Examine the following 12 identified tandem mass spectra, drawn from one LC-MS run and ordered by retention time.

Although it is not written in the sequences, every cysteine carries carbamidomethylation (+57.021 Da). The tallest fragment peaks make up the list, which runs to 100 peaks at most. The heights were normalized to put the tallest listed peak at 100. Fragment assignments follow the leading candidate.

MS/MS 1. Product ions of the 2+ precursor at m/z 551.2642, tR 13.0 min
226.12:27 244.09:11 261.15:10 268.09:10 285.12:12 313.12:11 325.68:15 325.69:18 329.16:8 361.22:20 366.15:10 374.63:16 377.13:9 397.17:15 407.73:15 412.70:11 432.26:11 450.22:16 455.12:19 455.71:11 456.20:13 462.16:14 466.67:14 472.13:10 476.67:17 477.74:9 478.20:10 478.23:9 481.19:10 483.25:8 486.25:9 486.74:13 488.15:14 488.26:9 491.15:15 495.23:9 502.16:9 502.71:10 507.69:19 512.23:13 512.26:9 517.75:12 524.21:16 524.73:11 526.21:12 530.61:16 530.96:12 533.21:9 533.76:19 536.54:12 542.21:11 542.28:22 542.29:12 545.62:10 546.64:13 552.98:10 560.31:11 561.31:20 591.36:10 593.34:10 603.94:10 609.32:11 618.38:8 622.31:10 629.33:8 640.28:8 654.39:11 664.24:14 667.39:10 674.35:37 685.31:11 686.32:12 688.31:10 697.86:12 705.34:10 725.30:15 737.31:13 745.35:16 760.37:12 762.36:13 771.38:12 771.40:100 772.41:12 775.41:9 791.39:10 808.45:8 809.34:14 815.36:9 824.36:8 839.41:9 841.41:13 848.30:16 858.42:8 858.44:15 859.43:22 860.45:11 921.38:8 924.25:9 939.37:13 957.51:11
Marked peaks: 244.09 [b2]; 313.12 [b3-H2O]; 329.16 [y6-NH3++]; 477.74 [y9-H2O++]; 478.23 [y9-NH3++]; 486.74 [y9++]; 524.21 [b5-H2O]; 542.29 [y5-H2O]; 560.31 [y5]; 674.35 [y6]; 771.40 [y7]; 824.36 [b8-NH3]; 841.41 [y8-NH3]; 858.44 [y8]
Peptide matches:
1) ENSPNEAVNK: 98%
Precursor mass error: +3.7 ppm
Share of listed intensity explained: 20%
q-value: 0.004

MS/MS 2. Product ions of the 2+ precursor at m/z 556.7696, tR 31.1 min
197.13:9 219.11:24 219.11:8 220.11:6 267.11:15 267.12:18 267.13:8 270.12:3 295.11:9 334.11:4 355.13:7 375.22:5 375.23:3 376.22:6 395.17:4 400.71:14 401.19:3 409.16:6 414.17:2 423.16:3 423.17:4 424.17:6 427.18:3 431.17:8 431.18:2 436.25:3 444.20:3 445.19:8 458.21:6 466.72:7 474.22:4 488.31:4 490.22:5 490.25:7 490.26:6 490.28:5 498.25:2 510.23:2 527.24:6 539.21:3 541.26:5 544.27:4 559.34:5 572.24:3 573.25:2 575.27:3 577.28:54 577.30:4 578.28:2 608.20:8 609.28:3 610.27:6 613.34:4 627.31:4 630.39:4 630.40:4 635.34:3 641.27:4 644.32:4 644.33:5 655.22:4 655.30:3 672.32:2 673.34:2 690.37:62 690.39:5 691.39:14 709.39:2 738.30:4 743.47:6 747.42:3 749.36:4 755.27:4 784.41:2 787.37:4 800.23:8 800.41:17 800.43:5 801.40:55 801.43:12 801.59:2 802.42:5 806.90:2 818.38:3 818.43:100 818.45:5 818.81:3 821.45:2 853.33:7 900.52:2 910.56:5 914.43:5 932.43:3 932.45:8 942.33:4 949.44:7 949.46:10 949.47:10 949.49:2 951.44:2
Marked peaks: 267.12 [a2]; 295.11 [b2]; 375.23 [y3]; 395.17 [a3]; 400.71 [y7-H2O++]; 423.17 [b3]; 431.18 [int(SDEV)]; 445.19 [int(ISDE)]; 466.72 [y8-NH3++]; 490.25 [y4]; 577.28 [y5]; 673.34 [y6-NH3]; 690.37 [y6]; 738.30 [b6]; 800.41 [y7-H2O]; 801.40 [y7-NH3]; 818.43 [y7]; 932.43 [y8-NH3]; 949.46 [y8]
Peptide matches:
1) YMQISDEVK: 99%
Precursor mass error: +2.4 ppm
Share of listed intensity explained: 49%
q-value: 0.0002

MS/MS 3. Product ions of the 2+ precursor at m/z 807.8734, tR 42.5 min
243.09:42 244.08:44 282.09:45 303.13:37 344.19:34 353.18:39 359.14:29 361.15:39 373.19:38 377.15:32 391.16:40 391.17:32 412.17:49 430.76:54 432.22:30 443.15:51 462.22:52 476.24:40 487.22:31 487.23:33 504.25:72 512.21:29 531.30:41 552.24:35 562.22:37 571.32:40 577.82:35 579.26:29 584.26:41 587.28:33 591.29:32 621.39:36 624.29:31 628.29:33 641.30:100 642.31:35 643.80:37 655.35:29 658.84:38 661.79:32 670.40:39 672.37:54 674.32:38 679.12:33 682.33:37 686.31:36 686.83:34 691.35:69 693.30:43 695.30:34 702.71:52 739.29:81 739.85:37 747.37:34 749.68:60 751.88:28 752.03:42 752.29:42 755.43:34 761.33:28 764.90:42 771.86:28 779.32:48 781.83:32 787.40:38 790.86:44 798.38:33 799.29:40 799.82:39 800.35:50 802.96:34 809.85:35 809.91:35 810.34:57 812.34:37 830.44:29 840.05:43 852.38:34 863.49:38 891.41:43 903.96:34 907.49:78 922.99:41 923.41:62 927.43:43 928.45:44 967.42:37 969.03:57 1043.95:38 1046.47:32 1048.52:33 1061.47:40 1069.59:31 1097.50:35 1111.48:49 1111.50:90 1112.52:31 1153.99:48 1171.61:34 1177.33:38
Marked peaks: 391.16 [b3]; 462.22 [y8++]; 487.22 [b4-NH3]; 504.25 [b4]; 579.26 [y5]; 587.28 [b5-H2O]; 674.32 [b6-H2O]; 739.29 [y6]; 787.40 [b7-H2O]; 810.34 [y7]; 923.41 [y8]; 1111.50 [y10]
Peptide matches:
1) DQFITSIACDTTDK: 90%
Precursor mass error: +4.9 ppm
Share of listed intensity explained: 15%
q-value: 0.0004

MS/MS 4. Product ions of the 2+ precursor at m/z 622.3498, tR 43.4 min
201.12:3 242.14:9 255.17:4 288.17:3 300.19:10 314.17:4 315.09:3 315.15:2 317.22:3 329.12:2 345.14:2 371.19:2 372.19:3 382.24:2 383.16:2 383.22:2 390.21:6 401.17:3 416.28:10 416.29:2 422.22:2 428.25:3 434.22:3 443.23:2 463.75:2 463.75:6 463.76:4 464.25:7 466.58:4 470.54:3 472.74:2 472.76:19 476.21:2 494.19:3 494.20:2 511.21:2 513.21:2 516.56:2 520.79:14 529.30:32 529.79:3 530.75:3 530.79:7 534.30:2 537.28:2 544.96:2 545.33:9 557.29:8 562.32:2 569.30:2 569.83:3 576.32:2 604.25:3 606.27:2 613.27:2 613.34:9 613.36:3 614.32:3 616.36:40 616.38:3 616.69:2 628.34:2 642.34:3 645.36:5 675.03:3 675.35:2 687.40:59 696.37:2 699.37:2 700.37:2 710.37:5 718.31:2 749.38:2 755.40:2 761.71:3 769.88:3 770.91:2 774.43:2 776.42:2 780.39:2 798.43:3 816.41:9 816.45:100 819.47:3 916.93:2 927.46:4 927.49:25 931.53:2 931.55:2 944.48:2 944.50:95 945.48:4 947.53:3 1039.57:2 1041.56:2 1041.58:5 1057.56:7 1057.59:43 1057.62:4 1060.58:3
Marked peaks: 300.19 [b3]; 314.17 [int(AEL)]; 371.19 [int(IQE)]; 401.17 [int(EAAE)]; 416.29 [y4]; 428.25 [b4]; 463.75 [y9-H2O++]; 464.25 [y9-NH3++]; 472.76 [y9++]; 520.79 [y10-NH3++]; 529.30 [y10++]; 545.33 [y5]; 557.29 [b5]; 569.83 [y11-H2O++]; 613.34 [precursor-H2O++]; 616.36 [y6]; 628.34 [b6]; 687.40 [y7]; 699.37 [b7]; 798.43 [y8-H2O]; 816.45 [y8]; 927.49 [y9-NH3]; 944.50 [y9]; 1039.57 [y10-H2O]; 1057.59 [y10]
Peptide matches:
1) SVIQEAAELGVK: 99%
Precursor mass error: +2.5 ppm
Share of listed intensity explained: 68%
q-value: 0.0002

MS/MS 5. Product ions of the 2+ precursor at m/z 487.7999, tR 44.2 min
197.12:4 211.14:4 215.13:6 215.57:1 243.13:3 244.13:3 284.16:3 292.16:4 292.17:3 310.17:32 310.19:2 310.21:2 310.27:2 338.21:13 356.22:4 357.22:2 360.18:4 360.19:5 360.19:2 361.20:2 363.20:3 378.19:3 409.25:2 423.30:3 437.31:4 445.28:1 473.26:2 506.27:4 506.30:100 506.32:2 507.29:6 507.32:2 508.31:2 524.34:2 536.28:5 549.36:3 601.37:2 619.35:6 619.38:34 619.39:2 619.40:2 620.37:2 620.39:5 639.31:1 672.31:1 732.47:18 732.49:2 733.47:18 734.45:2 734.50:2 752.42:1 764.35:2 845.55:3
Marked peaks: 243.13 [b2]; 292.16 [y2-H2O]; 310.17 [y2]; 310.19 [y5++]; 310.21 [int(IPV)]; 338.21 [b3-H2O]; 356.22 [b3]; 409.25 [y3]; 423.30 [int(IIPV)]; 437.31 [int(IIIP)]; 506.30 [y4]; 619.38 [y5]; 732.47 [y6]; 845.55 [y7]
Peptide matches:
1) EIIIPVYK: 99%
Precursor mass error: +0.4 ppm
Share of listed intensity explained: 65%
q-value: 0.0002

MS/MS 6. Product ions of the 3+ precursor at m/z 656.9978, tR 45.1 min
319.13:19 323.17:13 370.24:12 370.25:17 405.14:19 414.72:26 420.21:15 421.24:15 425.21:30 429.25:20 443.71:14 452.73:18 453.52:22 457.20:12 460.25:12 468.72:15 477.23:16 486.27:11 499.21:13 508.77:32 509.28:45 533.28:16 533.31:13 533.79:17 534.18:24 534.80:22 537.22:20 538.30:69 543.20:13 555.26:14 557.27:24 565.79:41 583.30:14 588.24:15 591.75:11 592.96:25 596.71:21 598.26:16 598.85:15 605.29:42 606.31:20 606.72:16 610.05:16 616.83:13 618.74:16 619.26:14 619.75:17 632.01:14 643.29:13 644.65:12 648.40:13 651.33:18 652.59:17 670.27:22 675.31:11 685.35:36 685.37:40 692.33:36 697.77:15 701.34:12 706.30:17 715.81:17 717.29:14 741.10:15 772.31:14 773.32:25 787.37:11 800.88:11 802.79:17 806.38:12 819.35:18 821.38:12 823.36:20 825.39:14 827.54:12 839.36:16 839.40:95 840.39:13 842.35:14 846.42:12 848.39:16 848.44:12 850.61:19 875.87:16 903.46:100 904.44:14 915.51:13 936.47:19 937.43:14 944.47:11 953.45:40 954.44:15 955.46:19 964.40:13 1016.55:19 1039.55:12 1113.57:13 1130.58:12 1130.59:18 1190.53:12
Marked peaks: 370.25 [b3]; 414.72 [b7-H2O++]; 420.21 [y7++]; 443.71 [b8-NH3++]; 468.72 [y8-NH3++]; 477.23 [y8++]; 508.77 [b9++]; 533.31 [b4]; 557.27 [b10-NH3++]; 565.79 [b10++]; 605.29 [y5]; 651.33 [precursor-NH3+++]; 675.31 [y6-NH3]; 692.33 [y6]; 821.38 [y7-H2O]; 839.40 [y7]; 846.42 [b7]; 903.46 [b8]; 953.45 [y8]; 1016.55 [b9]; 1113.57 [b10-NH3]; 1130.58 [b10]
Peptide matches:
1) KIQYPDTGINFSGNWTK: 99%
Precursor mass error: -1.3 ppm
Share of listed intensity explained: 31%
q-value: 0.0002

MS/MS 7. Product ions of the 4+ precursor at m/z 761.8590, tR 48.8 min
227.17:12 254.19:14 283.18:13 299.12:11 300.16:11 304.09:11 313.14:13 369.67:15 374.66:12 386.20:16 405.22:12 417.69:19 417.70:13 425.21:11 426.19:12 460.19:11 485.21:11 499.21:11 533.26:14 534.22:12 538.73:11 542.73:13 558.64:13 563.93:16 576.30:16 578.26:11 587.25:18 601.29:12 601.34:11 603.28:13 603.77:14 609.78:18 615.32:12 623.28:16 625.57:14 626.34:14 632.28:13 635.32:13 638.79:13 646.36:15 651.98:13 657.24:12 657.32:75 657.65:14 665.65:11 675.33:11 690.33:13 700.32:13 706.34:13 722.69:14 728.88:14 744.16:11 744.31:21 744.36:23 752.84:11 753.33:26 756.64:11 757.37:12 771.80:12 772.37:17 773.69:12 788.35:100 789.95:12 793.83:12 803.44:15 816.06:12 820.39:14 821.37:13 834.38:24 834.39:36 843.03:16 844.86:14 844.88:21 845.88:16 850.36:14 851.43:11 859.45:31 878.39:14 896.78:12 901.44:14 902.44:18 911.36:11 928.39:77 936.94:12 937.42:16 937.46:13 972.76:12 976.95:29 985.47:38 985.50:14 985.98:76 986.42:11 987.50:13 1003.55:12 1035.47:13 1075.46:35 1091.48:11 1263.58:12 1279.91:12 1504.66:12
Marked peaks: 417.70 [y8++]; 426.19 [y13+++]; 601.29 [y18+++]; 603.28 [y12++]; 638.79 [y13++]; 657.32 [y20+++]; 706.34 [y21+++]; 744.31 [y15-NH3++]; 752.84 [y15++]; 788.35 [y16++]; 820.39 [y25+++]; 834.39 [y8]; 844.88 [y17++]; 901.44 [y18++]; 911.36 [b8-NH3]; 928.39 [b8]; 936.94 [y19++]; 976.95 [y20-NH3++]; 985.47 [y20++]; 1075.46 [b9]; 1091.48 [y11]; 1504.66 [y15]
Peptide matches:
1) YMQYGEVGFPAIIANNANAADPHHGGSDK: 90%
Precursor mass error: +6.1 ppm
Share of listed intensity explained: 34%
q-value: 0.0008

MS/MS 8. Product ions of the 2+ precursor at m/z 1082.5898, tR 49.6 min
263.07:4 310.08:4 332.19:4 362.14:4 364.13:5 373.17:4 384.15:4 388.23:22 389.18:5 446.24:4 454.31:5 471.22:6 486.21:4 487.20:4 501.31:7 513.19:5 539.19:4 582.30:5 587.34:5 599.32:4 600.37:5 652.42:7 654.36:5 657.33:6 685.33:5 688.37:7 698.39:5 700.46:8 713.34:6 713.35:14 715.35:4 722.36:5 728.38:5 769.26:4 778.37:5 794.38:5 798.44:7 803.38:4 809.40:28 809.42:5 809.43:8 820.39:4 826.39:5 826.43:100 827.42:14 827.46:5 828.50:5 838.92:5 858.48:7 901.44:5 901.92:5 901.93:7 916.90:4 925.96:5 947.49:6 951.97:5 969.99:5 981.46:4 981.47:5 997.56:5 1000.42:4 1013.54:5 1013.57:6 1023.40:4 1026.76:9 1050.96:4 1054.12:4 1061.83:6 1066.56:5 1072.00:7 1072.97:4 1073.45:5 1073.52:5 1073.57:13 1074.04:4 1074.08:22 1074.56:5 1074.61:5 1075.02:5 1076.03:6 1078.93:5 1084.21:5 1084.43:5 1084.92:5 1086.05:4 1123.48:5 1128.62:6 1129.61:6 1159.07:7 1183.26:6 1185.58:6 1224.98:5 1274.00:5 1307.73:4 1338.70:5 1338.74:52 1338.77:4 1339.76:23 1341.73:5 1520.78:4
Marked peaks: 388.23 [y3]; 471.22 [int(ENNI)]; 501.31 [y4]; 600.37 [y5]; 713.35 [b6]; 798.44 [a7]; 809.40 [b7-NH3]; 826.43 [b7]; 828.50 [y7]; 1013.57 [y9]; 1073.57 [precursor-H2O++]; 1074.08 [precursor-NH3++]; 1128.62 [y10]; 1338.74 [y12]
Peptide matches:
1) LLEENNIPIDGQEVVIVNR: 90%
Precursor mass error: +5.3 ppm
Share of listed intensity explained: 39%
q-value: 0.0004

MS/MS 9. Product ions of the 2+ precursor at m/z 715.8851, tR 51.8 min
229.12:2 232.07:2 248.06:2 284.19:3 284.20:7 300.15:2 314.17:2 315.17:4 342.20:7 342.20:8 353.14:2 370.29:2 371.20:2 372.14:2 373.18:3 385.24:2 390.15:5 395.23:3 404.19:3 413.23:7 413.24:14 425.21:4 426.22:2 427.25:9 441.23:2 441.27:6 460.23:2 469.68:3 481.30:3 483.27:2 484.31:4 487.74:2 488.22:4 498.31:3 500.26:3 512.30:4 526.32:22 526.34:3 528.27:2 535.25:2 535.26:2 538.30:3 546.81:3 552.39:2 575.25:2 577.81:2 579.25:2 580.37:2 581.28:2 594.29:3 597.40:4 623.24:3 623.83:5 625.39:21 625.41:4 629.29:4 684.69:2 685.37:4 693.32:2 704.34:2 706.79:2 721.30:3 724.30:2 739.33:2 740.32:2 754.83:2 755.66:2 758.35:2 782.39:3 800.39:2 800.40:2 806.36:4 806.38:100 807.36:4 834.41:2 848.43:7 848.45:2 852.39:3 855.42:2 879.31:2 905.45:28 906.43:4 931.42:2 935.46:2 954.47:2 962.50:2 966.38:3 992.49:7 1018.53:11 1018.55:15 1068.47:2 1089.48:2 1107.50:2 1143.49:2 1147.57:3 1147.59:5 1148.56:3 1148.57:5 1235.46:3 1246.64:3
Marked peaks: 284.20 [b3]; 342.20 [int(LVE)]; 385.24 [a4]; 395.23 [b4-H2O]; 413.24 [b4]; 526.32 [b5]; 597.40 [a6]; 623.83 [y11++]; 625.39 [b6]; 806.38 [y7]; 905.45 [y8]; 1018.53 [y9]; 1147.57 [y10]; 1246.64 [y11]
Peptide matches:
1) ALVELVPNFSEGR: 90%
Precursor mass error: -0.6 ppm
Share of listed intensity explained: 46%
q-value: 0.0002

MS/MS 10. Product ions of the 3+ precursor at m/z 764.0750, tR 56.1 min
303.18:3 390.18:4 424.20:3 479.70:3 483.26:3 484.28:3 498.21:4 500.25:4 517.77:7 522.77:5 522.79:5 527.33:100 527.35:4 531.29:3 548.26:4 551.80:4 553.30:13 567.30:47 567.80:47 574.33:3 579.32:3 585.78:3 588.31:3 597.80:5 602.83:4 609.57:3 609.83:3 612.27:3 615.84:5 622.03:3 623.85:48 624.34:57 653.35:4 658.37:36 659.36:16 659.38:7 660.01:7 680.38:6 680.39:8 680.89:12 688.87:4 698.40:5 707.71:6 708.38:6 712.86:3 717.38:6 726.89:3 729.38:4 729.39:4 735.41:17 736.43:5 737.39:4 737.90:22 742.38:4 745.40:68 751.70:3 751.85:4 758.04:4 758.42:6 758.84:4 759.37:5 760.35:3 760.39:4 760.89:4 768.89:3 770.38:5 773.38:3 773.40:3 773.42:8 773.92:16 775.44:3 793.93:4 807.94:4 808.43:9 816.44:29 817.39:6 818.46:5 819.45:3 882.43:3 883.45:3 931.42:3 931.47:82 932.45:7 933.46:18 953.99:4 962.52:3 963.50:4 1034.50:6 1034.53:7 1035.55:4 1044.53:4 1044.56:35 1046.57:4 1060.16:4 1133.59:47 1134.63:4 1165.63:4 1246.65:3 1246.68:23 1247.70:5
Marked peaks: 522.77 [y10++]; 527.33 [y5]; 567.30 [b11++]; 567.80 [b11++ 13C]; 579.32 [y11++]; 623.85 [b12++]; 624.34 [b12++ 13C]; 658.37 [y6]; 680.38 [b13++]; 729.39 [b14-NH3++]; 735.41 [b7]; 737.90 [b14++]; 745.40 [y7]; 773.42 [b15++]; 816.44 [y8]; 931.47 [y9]; 1034.53 [b10]; 1044.56 [y10]; 1133.59 [b11]; 1246.68 [b12]
Peptide matches:
1) GITNLHVPSDVIIDASMPAAIR: 90%
Precursor mass error: -5.2 ppm
Share of listed intensity explained: 64%
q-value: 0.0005

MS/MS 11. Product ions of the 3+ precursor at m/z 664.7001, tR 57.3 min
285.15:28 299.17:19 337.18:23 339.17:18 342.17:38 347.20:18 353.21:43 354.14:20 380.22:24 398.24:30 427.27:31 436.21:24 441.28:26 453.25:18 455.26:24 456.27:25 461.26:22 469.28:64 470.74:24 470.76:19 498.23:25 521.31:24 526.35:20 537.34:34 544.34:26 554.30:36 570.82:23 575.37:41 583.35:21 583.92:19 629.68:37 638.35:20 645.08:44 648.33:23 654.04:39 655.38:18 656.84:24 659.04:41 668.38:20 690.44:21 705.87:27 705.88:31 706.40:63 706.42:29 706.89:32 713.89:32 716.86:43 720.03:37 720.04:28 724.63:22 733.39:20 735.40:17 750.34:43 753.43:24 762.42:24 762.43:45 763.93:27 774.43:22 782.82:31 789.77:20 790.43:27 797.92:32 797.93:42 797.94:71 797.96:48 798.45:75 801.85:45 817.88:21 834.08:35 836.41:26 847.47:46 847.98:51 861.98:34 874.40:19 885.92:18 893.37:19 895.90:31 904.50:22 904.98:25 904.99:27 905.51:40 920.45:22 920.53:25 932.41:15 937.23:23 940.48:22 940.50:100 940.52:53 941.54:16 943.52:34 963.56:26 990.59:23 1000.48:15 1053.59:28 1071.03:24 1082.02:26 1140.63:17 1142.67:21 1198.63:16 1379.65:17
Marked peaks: 299.17 [b3]; 380.22 [b4-H2O]; 398.24 [b4]; 441.28 [a5]; 469.28 [b5]; 470.76 [y8++]; 570.82 [y10++]; 575.37 [y5]; 659.04 [precursor-NH3+++]; 668.38 [y12-H2O++]; 705.88 [y13++]; 735.40 [b8-H2O]; 753.43 [b8]; 762.42 [y14++]; 797.94 [y15++]; 798.45 [y15++ 13C]; 847.47 [y16++]; 904.50 [y17++]; 904.99 [y17++ 13C]; 940.50 [y8]; 1053.59 [y9]; 1140.63 [y10]
Peptide matches:
1) AINVAIGNVSLPMHPALFK: 90%
Precursor mass error: -12.1 ppm
Share of listed intensity explained: 26%
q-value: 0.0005

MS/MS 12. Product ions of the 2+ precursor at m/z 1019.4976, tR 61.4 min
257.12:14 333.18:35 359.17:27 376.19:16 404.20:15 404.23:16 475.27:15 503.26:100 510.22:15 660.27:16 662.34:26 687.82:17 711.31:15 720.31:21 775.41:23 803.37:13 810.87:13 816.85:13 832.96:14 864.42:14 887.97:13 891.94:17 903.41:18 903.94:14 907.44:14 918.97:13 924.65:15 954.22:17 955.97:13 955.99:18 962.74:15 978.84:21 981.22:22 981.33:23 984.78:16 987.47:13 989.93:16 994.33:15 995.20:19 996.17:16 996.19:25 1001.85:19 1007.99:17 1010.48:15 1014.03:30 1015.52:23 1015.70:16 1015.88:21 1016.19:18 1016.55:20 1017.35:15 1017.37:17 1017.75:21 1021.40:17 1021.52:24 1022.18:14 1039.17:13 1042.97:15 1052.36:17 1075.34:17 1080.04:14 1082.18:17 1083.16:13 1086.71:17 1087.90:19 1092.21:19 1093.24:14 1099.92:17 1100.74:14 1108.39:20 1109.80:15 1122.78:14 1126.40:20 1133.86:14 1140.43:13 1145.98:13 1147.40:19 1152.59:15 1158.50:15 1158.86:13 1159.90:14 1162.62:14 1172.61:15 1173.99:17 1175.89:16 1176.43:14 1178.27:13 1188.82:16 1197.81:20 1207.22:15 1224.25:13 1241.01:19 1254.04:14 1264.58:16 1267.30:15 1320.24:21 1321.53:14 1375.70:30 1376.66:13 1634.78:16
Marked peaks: 333.18 [y3]; 404.20 [b5]; 475.27 [a6]; 503.26 [b6]; 662.34 [y6]; 720.31 [b8]; 775.41 [y7]; 1010.48 [precursor-H2O++]; 1172.61 [y11-NH3]; 1375.70 [y13]; 1376.66 [b14]; 1634.78 [y15]
Peptide matches:
1) GAGAFVCGEETALIESIEGK: 90%
Precursor mass error: +4.0 ppm
Share of listed intensity explained: 18%
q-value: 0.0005

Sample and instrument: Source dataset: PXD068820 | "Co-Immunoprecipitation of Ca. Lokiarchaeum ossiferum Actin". The sample analysed here came from Candidatus Lokiarchaeum ossiferum. Digestion of the proteins employed trypsin. Instrument used: timsTOF HT.